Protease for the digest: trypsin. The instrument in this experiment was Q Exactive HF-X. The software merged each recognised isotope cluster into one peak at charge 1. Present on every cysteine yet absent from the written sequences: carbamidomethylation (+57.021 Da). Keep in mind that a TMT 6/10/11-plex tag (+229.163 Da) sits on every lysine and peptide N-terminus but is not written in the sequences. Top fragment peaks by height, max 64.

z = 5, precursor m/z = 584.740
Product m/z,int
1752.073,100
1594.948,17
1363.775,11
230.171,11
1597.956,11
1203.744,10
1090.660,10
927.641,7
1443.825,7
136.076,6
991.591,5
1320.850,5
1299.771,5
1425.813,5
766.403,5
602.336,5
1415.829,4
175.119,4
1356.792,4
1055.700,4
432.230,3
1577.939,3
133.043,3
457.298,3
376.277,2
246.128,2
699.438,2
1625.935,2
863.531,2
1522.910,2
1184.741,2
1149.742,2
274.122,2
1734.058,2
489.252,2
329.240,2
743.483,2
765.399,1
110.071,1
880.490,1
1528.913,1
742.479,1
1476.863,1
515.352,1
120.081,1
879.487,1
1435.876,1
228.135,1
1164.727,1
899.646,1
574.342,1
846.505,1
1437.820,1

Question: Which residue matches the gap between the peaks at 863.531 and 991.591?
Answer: The interval measures 128.060 and matches glutamine (Q), residue mass 128.059.

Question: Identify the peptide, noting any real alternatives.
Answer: VQLKQEDGSLCLVQFPSRK (99%)

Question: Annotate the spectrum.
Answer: immonium F 120.081, immonium C(cam) 133.043, cleaved tag 230.171, b1 329.240, y1 376.277, b2 457.298, y2-NH3 515.352, y4-NH3 699.438, y5-NH3 846.505, y5 863.531, a4 899.646, b4 927.641, y6 991.591, b5 1055.700, y7 1090.660, b6 1184.741, y8 1203.744, b7 1299.771, b8 1356.792, y9 1363.775, a9 1415.829, b9-H2O 1425.813, b9 1443.825, y10 1476.863

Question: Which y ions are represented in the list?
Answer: y1, y5, y6, y7, y8, y9 and y10.

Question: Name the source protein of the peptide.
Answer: Signal recognition particle 19 kDa protein (SRP19, P09132), residues 84 to 102.

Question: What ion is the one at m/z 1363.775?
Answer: m/z 1363.775, ion y9, the last 9 residues (CLVQFPSRK), charge 1+.

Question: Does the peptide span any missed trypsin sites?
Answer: The count is 2, after K4 and R18.